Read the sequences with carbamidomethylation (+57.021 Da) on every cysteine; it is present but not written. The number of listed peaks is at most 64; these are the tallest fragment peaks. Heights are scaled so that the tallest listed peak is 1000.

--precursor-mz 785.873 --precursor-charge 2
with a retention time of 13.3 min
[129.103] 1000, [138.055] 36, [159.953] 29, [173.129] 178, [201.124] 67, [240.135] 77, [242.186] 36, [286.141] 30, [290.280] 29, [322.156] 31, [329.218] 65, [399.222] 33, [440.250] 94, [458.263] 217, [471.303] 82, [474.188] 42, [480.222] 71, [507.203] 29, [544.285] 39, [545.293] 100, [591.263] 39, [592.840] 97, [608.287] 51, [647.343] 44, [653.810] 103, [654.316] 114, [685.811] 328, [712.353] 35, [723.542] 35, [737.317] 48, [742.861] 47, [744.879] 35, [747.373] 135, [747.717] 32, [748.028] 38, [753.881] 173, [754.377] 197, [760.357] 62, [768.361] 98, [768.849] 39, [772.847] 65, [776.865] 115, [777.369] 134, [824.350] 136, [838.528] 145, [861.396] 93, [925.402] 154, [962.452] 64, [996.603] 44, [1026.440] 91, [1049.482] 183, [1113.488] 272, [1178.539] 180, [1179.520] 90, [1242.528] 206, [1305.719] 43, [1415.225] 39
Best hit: SLKESTTSEQSARM[Oxidation]
Posterior probability: 99%
Lower-ranked matches: n/a
PTMs: oxidation on M14 | Source protein: ATP synthase F(1) complex subunit gamma, mitochondrial (ATP5F1C, P36542) | Position in protein: 241-254 | Taxon: Homo sapiens | Precursor neutral mass: 1569.731 Da | Cleavage: one end was not made by the enzyme
Peak labels:
[129.103] 1000 "unassigned", [138.055] 36 "unassigned", [159.953] 29 "unassigned", [173.129] 178 "a2", [201.124] 67 "b2", [240.135] 77 "unassigned", [242.186] 36 "int LK", [286.141] 30 "unassigned", [290.280] 29 "unassigned", [322.156] 31 "y2", [329.218] 65 "b3", [399.222] 33 "unassigned", [440.250] 94 "b4-18", [458.263] 217 "b4", [471.303] 82 "unassigned", [474.188] 42 "unassigned", [480.222] 71 "y4", [507.203] 29 "unassigned", [544.285] 39 "y5-64", [545.293] 100 "b5", [591.263] 39 "y5-17", [592.840] 97 "unassigned", [608.287] 51 "y5", [647.343] 44 "unassigned", [653.810] 103 "y12-64^2", [654.316] 114 "y12-64^2 isotope", [685.811] 328 "y12^2", [712.353] 35 "unassigned", [723.542] 35 "unassigned", [737.317] 48 "y6", [742.861] 47 "unassigned", [744.879] 35 "unassigned", [747.373] 135 "unassigned", [747.717] 32 "unassigned", [748.028] 38 "unassigned", [753.881] 173 "unassigned", [754.377] 197 "unassigned", [760.357] 62 "y7-64", [768.361] 98 "unassigned", [768.849] 39 "unassigned", [772.847] 65 "unassigned", [776.865] 115 "prec-18^2", [777.369] 134 "prec-17^2", [824.350] 136 "y7", [838.528] 145 "unassigned", [861.396] 93 "unassigned", [925.402] 154 "y8", [962.452] 64 "y9-64", [996.603] 44 "unassigned", [1026.440] 91 "y9", [1049.482] 183 "y10-64", [1113.488] 272 "y10", [1178.539] 180 "b11", [1179.520] 90 "unassigned", [1242.528] 206 "y11", [1305.719] 43 "unassigned", [1415.225] 39 "unassigned"

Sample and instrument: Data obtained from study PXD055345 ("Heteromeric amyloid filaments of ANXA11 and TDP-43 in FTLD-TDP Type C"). This sample is of Homo sapiens origin. Sample details: material: prefrontal cortex, sarkosyl-insoluble filament extract; clinical group: FTLD-TDP type C; extract: sarkosyl-insoluble, chymotrypsin digest; fraction: 1. The sample was digested using chymotrypsin. For these measurements the instrument was Q Exactive Plus and fragmentation was done by HCD.